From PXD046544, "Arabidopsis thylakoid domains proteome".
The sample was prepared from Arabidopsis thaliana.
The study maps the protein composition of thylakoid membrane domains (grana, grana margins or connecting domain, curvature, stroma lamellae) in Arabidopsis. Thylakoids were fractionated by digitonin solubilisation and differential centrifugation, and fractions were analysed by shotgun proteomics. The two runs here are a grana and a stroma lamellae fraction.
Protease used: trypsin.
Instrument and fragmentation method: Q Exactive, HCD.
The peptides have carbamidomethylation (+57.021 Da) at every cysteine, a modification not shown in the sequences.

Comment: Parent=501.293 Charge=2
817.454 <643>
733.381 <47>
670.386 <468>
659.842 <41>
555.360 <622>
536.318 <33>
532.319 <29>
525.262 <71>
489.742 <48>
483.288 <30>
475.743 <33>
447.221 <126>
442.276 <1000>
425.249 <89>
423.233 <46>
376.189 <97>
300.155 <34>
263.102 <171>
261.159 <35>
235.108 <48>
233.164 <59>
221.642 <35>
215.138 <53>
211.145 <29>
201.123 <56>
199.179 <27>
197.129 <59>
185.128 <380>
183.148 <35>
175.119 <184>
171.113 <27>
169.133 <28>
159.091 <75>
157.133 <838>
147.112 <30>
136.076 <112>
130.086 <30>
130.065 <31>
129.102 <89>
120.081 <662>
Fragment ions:
175.12,y1+
442.28,y4+
221.64,y4++
555.36,y5+
670.39,y6+
817.45,y7+
185.13,b2+
447.22,b4+
425.25,y4-NH3+
157.13,a2+
169.13,internal PV-CO
171.11,internal VA
183.15,internal IP-CO
197.13,internal PV
211.15,internal IP
233.16,internal LF-CO
235.11,internal FD-CO
261.16,internal LF
263.10,internal FD
376.19,internal LFD
120.08,immonium F
Candidate: ALFDIPVAR (0.99)
Modified residues: none
Elemental formula: C47H76N12O12
Calculated mass: 1000.5706 Da
Share of listed intensity explained: 86%
Cleavages seen: 5 of 8
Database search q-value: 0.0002